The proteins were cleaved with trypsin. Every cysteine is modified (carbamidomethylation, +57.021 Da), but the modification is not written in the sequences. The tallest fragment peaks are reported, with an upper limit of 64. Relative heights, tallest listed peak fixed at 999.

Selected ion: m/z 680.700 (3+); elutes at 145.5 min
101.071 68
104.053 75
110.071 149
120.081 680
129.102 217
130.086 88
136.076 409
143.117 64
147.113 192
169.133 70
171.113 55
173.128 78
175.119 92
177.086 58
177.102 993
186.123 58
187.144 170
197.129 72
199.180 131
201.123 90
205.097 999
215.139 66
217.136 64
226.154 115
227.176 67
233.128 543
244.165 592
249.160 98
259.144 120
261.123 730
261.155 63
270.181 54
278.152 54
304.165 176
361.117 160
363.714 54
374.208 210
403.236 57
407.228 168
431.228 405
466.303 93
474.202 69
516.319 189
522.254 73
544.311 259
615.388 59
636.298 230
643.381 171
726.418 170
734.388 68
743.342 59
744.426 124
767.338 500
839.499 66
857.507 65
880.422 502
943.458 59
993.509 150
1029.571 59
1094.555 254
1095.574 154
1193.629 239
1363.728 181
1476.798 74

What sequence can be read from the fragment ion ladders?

Neutral mass 2039.078 Da (precursor m/z 680.700, 3+).

Start at 19.018 (water plus a proton) and follow the y series from the C-terminus:
y1 147.113: +128.095 = K
y2 244.165: +97.052 = P
y3 407.228: +163.063 = Y
y4 522.254: +115.026 = D
y5 636.298: +114.044 = N
y6 767.338: +131.040 = M
y7 880.422: +113.084 = L/I
y8 993.509: +113.087 = L/I
y9 1094.555: +101.046 = T
y10 1193.629: +99.074 = V
y12 1363.728: +170.099 = maybe A + V, or G + L/I; order not shown
y13 1476.798: +113.070 = L/I
From the last y ion to the whole peptide (MH+): 563.29 = residues not identified by this step

b series, read from the N-terminus, beginning at a proton (1.007):
b2 205.097: +204.090 = maybe F + G; order not shown
b3 304.165: +99.068 = V
b 734.388: +430.223 = residues not identified by this step

Across the two ladders, b 304.165 to the complement of y 1476.798: 260.13 = maybe L/I + M(+15.99), or P + Y; order not shown
Across the two ladders, b 734.388 to the complement of y 1363.728: 57.02 = G
Across the two ladders, b 734.388 to the complement of y 1193.629: 113.08 = L/I

That gives [204.090]V[260.13]LGLVTLLMNDYPK; these steps do not settle the rest. Each L may be isoleucine.

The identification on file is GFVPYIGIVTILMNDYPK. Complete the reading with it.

The gap of 204.090 is GF, calculated 204.090.
The gap of 260.13 is PY, calculated 260.116.
Its calculated mass is 2039.080 Da, and the precursor gives 2039.078.

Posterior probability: 0.99
What each peak is: immonium M (104.053); immonium F (120.081); y1-H2O (129.102); y1-NH3 (130.086); immonium Y (136.076); internal-IG-CO (143.117); y1 (147.113); internal-VP-CO (169.133); internal-IG (171.113); internal-VT-CO (173.128); a2 (177.102); internal-TI-CO (187.144); internal-VP (197.129); internal-IL-CO (199.180); internal-VT (201.123); b2 (205.097); internal-TI (215.139); y2-H2O (226.154); internal-IL (227.176); internal-PY-CO (233.128); y2 (244.165); internal-PY (261.123); internal-GIV (270.181); b3 (304.165); internal-MND (361.117); internal-PYI (374.208); y3 (407.228); internal-PYIG (431.228); internal-LMND (474.202); y4 (522.254); internal-PYIGI (544.311); y5 (636.298); internal-PYIGIV (643.381); b7 (734.388); y6 (767.338); y7 (880.422); y8 (993.509); b10-H2O (1029.571); y9 (1094.555); y10 (1193.629); y12 (1363.728); y13 (1476.798)